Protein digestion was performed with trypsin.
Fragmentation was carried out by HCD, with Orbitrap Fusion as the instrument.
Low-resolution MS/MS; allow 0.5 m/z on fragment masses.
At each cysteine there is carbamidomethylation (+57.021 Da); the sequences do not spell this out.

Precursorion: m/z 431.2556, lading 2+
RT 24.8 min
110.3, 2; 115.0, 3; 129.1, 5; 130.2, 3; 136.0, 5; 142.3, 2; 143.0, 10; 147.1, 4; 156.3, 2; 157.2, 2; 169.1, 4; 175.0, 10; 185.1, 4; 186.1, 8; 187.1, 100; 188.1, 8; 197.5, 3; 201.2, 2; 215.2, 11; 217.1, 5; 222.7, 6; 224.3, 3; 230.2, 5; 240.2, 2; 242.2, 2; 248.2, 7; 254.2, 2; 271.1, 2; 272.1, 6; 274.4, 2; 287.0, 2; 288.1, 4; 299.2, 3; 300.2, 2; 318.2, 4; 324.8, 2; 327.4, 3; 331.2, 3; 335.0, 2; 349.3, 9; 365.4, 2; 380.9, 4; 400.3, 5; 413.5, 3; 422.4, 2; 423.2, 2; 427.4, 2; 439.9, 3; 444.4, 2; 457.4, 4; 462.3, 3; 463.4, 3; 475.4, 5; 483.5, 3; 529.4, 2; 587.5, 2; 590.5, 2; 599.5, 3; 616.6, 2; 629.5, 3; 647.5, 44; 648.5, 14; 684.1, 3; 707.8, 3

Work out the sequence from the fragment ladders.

Precursor m/z = 431.2556, charge = 2+, neutral mass = 860.497 Da.

y ions, from the C-terminus, starting at water plus a proton (19.018):
y1 147.1: +128.1 = K/Q
y2 248.2: +101.1 = T
y3 349.3: +101.1 = T
y4 462.3: +113.0 = L/I
y5 590.5: +128.2 = K/Q
y6 647.5: +57.0 = G
Last y ion to MH+: 214.0 = a gap that could be D + V, or L/I + T

b series, N-terminal end first, starting from the mass of a proton (1.007):
b2 215.2: +214.2 = a gap that could be D + V, or L/I + T
b3 272.1: +56.9 = G
b4 400.3: +128.2 = K/Q

These singly charged ions give only part of the sequence: <gap 214.2>G(K/Q)LTT(K/Q). L is written for L/I.

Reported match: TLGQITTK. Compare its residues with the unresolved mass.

TL accounts for the 214.2 gap (calc. 214.132).
The peptide's calculated mass is 860.497 Da.

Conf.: 99%
Labelled peaks:
129.1  y(1)-H2O
147.1  y(1)
187.1  a(2)
215.2  b(2)
230.2  y(2)-H2O
248.2  y(2)
254.2  b(3)-H2O
272.1  b(3)
349.3  y(3)
400.3  b(4)
444.4  y(4)-H2O
462.3  y(4)
590.5  y(5)
647.5  y(6)
648.5  y(6) isotope